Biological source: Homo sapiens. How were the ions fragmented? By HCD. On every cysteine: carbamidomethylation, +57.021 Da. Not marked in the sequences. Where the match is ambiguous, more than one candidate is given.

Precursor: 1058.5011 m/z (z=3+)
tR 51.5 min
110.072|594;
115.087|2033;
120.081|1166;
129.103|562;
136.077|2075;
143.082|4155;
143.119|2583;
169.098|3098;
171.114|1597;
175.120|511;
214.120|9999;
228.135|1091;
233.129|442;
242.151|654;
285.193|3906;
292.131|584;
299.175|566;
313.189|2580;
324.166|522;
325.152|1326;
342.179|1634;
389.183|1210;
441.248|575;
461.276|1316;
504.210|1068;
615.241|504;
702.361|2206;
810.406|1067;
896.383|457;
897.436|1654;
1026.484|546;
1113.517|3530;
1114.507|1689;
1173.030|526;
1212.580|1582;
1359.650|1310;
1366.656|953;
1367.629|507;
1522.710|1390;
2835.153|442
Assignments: 461.276 is y4; 810.406 is y7 +FSD; 897.436 is y8 +S; 1026.484 is y9 +E; 1113.517 is y10 +S; 1212.580 is y11 +V; 1359.650 is y12 +F; 1522.710 is y13 +Y; 143.082 is b2 +AA; 214.120 is b3 +A; 313.189 is b4 +V; 441.248 is b5 +Q; 129.103 is y1-H2O; 115.087 is a2; 285.193 is a4; 143.119 is int. AV-CO; 171.114 is int. AV; 228.135 is int. VQ; 242.151 is int. AAV; 292.131 is int. YQ; 299.175 is int. AVQ; 389.183 is int. QPY; 504.210 is int. PYQD; 120.081 is immonium F; 136.077 is immonium Y
Candidates, best first:
1) AAAVQPYQDQTYQSVYFVSESFSDAKDK picked at isotope +1	0.85
Modifications: none | Molecular formula: C142H206N34O49 | Source protein: Tyrosine 3-monooxygenase (TH, P07101) | Location: 447-474 | Taxon: Homo sapiens | Neutral mass: 3172.481 Da (M+1 peak) | Order taken from the database: P6-V15, F22-D24, A25-K28